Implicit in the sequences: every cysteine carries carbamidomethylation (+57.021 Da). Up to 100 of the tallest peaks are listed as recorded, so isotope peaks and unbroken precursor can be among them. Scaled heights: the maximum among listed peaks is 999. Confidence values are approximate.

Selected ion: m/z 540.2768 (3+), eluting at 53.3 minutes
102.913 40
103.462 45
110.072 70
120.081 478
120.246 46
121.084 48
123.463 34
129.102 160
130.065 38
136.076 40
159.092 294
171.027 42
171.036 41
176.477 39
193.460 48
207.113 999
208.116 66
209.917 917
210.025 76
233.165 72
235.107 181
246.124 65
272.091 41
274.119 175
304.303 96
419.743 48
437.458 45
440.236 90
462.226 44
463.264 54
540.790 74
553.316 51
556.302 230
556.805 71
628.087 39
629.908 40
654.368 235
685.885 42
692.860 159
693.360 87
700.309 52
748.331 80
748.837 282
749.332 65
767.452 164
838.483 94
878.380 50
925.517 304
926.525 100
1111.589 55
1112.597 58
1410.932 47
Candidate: SFSWWSALTIHQR, 99%
Modifications: none; Molecular formula: C76H107N21O19; Calculated monoisotopic mass: 1617.8052 Da; Precursor mass error: +2.1 ppm; Matched intensity: 61%; Backbone bonds with an ion: 8 of 12; Protein match: Zinc finger protein 775 (ZNF775, Q96BV0); Residues: 454-466; Organism: Homo sapiens; Measured neutral mass: 1617.809 Da; Stretches of unproven order: S1-F2, S3-W4, H11-R13
Assigned peaks: y3 +HQR 440.236; y4 +I 553.316; y5 +T 654.368; y6 +L 767.452; y7 +A 838.483; y7(2+) 419.743; y8 +S 925.517; y8(2+) 463.264; y9 +W 1111.589; y9(2+) 556.302; y11(2+) +SW 692.860; b2 +SF 235.107; a2 207.113; internal SW-CO 246.124; internal SW 274.119; immonium H 110.072; immonium F 120.081; immonium W 159.092; immonium F isotope 121.084; a2 isotope 208.116; y9(2+) isotope 556.805; y11(2+) isotope 693.360; y8 isotope 926.525; y9 isotope 1112.597

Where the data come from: Sampled organism(s): Homo sapiens. Sample details: strain: U2OS; material: cells; method: Q Exactive HF; fraction: F6. Digested with trypsin. Fragment ions were generated by HCD.